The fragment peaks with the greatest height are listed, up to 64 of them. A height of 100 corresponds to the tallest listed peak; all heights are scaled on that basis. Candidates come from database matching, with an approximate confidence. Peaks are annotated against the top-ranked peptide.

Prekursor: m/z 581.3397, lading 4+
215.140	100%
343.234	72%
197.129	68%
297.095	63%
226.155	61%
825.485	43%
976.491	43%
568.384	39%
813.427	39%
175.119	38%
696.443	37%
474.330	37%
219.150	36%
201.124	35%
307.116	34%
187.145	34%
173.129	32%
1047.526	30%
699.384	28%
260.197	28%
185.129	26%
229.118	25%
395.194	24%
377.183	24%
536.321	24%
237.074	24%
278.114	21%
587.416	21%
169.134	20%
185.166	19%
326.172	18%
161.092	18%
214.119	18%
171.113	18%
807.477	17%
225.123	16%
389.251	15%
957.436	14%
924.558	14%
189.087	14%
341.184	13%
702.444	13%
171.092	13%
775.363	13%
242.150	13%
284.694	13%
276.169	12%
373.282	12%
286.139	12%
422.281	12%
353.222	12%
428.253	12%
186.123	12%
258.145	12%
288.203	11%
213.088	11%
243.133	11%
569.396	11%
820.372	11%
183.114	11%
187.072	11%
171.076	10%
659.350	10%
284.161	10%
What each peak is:
343.234 → y3
568.384 → y5
284.694 → y5(2+)
696.443 → y7
825.485 → y8
924.558 → y9
243.133 → b2
807.477 → y8-H2O
225.123 → b2-H2O
326.172 → b3-H2O
215.140 → a2
258.145 → int. SLG
286.139 → int. VEG
422.281 → int. PKPV
428.253 → int. GLKE
Interpretation: ELTSLGLKEAKDLVEGAPKPVK
Match confidence: 0.90
Modified residues: none; Theoretical neutral mass: 2321.3206 Da; Precursor error: +3.9 ppm; Residues whose order the peaks leave open: E1-L2, T3-L13, G16-A17, P18-K19, P20-K22

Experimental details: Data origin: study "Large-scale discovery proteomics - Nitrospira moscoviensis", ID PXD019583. Sample source (organism): Nitrospira moscoviensis. Sample details: strain: M-1; genome: NZ_CP011801.1; material: cells; medium: NOB mineral salts medium with nitrite; setting: membrane bioreactor, steady state; extract: membrane protein fraction (DDM solubilised). Protein digestion was performed with trypsin. The instrument was Q Exactive.